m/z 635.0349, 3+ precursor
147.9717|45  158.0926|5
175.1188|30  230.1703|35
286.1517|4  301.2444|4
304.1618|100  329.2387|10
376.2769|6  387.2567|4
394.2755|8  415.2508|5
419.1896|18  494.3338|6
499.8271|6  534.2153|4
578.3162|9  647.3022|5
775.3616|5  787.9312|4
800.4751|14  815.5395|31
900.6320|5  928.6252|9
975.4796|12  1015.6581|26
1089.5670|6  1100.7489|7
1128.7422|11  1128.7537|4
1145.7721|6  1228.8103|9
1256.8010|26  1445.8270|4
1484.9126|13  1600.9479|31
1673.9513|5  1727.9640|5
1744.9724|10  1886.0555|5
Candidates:
1. (tmt)-VK(tmt)ELSIQIDDER, probability 0.99
Theoretical neutral mass: 1902.0828 Da
Intensity explained: 70%
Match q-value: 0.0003
From protein: Cingulin (CGN, A7YH32)
Location: 1076-1087
Species: Canis lupus
Order taken from the database: K2-E3
Marked peaks: y1 at 175.1188, y2 at 304.1618, y3 at 419.1896, y4 at 534.2153, y5 at 647.3022, y6 at 775.3616, y8 at 975.4796, y11(2+) at 787.9312, b1 at 329.2387, b3 at 815.5395, b4 at 928.6252, b5 at 1015.6581, b6 at 1128.7422, b7 at 1256.8010, b9 at 1484.9126, b10(2+) at 800.4751, y1-NH3 at 158.0926, y2-H2O at 286.1517, a1 at 301.2444, a4 at 900.6320, a6 at 1100.7489, a7 at 1228.8103, whole tag at 230.1703

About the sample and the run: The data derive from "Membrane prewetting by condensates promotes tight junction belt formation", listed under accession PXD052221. Sample species: Canis lupus familiaris. The sample: strain: MDCK-II. The peptides come from proteins digested with trypsin. The measurements were made on Orbitrap Fusion Lumos.